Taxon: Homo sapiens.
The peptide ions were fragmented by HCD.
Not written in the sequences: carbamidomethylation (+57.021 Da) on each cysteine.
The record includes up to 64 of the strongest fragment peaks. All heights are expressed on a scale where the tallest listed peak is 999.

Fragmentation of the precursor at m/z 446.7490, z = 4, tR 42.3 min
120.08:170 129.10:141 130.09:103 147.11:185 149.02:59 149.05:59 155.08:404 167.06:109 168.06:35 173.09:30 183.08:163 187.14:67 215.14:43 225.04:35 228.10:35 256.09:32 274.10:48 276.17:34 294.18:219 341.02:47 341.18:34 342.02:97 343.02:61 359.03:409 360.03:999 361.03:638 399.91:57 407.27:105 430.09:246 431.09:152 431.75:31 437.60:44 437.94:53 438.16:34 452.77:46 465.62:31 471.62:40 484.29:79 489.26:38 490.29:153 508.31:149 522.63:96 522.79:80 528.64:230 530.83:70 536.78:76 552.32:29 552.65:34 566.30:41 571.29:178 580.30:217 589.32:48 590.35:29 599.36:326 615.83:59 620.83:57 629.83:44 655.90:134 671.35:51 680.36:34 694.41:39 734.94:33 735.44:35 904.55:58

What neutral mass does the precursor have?
M = (m/z − 1.00728) × 4 = 1782.967 Da.

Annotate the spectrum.
147.11 = y1 +K, 294.18 = y2 +F, 407.27 = y3 +L, 508.31 = y4 +T, 694.41 = y6 +SV, 904.55 = y8 +PI, 530.83 = y9^2 +R, 599.36 = y10^2 +H, 399.91 = y10^3, 655.90 = y11^2 +I, 437.60 = y11^3, 734.94 = y13^2 +GT, 490.29 = y13^3, 528.64 = y14^3 +D, 552.32 = y15^3 +A, 129.10 = y1-H2O, 130.09 = y1-NH3, 276.17 = y2-H2O, 183.08 = b2-H2O, 536.78 = b10-H2O^2, 580.30 = b11-H2O^2, 629.83 = b12-H2O^2, 680.36 = b13-H2O^2, 173.09 = a2, 256.09 = internal-DGT-H2O, 274.10 = internal-DGT, 120.08 = imm. F, 437.94 = y11^3+i, 552.65 = y15^3+i, 735.44 = y13^2+i

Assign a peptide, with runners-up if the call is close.
EADGTIHRPISVTLFK
Posterior probability: 99%

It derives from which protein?
Spermatogenesis-associated protein 1 (SPATA1, Q5VX52), residues 164 to 179.

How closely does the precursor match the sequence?
Computed m/z 446.7480, giving +2.3 ppm error.

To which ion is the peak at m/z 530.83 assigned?
The peak at m/z 530.83 comes from y9^2, that is, the last 9 residues (RPISVTLFK), charge 2+.

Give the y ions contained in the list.
y1, y2, y3, y4, y6, y8, y9, y10, y11, y13, y14 and y15.